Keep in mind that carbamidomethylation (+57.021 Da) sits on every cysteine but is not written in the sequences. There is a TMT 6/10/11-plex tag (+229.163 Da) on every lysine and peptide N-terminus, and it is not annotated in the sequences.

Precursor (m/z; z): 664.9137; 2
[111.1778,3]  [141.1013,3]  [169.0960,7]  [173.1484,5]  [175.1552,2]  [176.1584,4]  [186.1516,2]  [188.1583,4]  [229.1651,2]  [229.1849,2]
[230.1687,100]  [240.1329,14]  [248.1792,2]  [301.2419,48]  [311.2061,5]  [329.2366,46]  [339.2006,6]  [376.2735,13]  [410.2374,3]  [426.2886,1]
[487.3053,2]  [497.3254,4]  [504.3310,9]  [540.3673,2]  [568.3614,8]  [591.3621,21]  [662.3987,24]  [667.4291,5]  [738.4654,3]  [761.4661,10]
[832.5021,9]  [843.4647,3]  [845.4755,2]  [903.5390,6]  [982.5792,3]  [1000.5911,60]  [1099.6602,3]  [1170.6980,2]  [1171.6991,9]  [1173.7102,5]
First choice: VPAAVASQK [0.99]
Formula: C54[13C]8H107N13[15N]2O16; Calculated mass: 1327.8229 Da; Explained intensity: 88%; Residues the ladder does not order: none
Marked peaks:
230.1687  whole tag
1000.5911  y8
301.2419  a1
329.2366  b1
662.3987  y4
591.3621  y3
240.1329  PAA internal
376.2735  y1
761.4661  y5
504.3310  y2
832.5021  y6
568.3614  b4
169.0960  PA internal
903.5390  y7
339.2006  PAAV internal
667.4291  b5
497.3254  b3
738.4654  b6
141.1013  PA-CO internal
982.5792  y8-H2O
410.2374  PAAVA internal
540.3673  a4
487.3053  y2-NH3
426.2886  b2

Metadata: The digestion used trypsin. The method of fragmentation was HCD.